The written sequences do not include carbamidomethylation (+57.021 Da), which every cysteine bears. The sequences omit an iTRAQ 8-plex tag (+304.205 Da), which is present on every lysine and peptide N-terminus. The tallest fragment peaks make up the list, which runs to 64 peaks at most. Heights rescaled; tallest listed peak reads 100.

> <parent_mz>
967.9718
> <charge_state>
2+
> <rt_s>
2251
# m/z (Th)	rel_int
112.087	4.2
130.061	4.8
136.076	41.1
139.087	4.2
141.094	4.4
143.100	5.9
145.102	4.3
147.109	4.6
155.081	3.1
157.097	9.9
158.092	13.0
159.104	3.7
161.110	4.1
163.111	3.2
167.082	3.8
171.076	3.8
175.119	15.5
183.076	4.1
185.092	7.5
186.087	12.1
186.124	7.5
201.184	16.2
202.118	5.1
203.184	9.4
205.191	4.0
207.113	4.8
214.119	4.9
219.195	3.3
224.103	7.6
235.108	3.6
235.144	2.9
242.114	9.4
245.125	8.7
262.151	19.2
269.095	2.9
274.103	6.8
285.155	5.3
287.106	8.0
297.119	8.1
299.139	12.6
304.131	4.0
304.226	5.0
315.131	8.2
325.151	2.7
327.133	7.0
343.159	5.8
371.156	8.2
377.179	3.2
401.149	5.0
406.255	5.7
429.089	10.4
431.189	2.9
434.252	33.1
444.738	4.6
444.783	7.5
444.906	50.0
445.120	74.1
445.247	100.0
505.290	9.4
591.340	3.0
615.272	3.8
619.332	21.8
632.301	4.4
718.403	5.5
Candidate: EANVYYASTPSGESR (very strong, 99%)
Modifications: only the fixed ones
Molecular formula: C76[13C]7H127N22[15N]O30
Matched intensity: 34%
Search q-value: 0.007
Source protein: Serine/threonine-protein kinase RIO1 (Riok1, A0A0G2K5L3)
Annotation: {"immonium Y": 136.076, "b1": 434.252, "b3": 619.332, "y2": 262.151, "y1": 175.119, "y1-NH3": 158.092, "b2": 505.290, "PSG internal": 242.114, "y2-NH3": 245.125, "PSGE internal": 371.156, "PSG-H2O internal": 224.103, "SGE internal": 274.103, "TPSG internal": 343.159, "a1": 406.255, "b4": 718.403, "ANV internal": 285.155, "y6": 632.301, "immonium R-NH3": 112.087, "y6-NH3": 615.272, "NVY internal": 377.179, "a3": 591.340, "y4-NH3": 431.189}

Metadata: Sample from Rattus rattus. Recorded for this sample: material: INS-1E insulinoma cells; strain: INS-1E. The protein sample was treated with trypsin for digestion. Instrument used: LTQ Orbitrap Velos. Fragmentation used: HCD.